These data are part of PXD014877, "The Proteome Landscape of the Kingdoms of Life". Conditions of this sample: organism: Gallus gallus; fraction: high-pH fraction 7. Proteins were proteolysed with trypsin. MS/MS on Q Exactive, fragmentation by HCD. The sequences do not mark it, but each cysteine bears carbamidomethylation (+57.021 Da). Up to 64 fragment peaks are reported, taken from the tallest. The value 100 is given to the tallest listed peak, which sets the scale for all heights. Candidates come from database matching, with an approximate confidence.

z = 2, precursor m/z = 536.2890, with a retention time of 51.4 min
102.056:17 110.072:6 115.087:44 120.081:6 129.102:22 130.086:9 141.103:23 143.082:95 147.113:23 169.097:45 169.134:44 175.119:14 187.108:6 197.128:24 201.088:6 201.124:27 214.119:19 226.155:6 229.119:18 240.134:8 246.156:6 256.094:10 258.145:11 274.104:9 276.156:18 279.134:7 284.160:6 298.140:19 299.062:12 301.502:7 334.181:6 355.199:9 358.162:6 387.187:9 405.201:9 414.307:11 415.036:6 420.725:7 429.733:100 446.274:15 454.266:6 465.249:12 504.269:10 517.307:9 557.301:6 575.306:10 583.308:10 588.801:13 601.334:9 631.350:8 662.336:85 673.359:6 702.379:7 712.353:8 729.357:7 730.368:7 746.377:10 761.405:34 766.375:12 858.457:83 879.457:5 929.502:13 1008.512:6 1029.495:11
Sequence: AAAPVSAVEEK - firm
Share of listed intensity explained: 76%; Cleavages seen: 9 of 10; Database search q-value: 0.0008; Source protein: DNA-directed RNA polymerase subunit beta (POLR3B, A0A3Q2UB09); Residues: 16-26; Species: Gallus gallus; Observed mass: 1070.563 Da; Residues the ladder does not order: none
Annotation: y1 at 147.113 | y2 at 276.156 | y3 at 405.201 | y4 at 504.269 | y5 at 575.306 | y6 at 662.336 | y7 at 761.405 | y8 at 858.457 | y8^2 at 429.733 | y9 at 929.502 | y9^2 at 465.249 | b2 at 143.082 | b3 at 214.119 | y1-18 at 129.102 | y1-17 at 130.086 | y2-18 at 258.145 | y3-18 at 387.187 | y8-18^2 at 420.725 | a2 at 115.087 | AP-28 internal at 141.103 | AP internal at 169.097 | PV-28 internal at 169.134 | VS internal at 187.108 | PV internal at 197.128 | VE-28 internal at 201.124 | VE internal at 229.119 | AAP internal at 240.134 | PVS internal at 284.160 | APVS internal at 355.199 | VEE internal at 358.162 | PVSAV internal at 454.266 | PVSAVE internal at 583.308 | immonium E at 102.056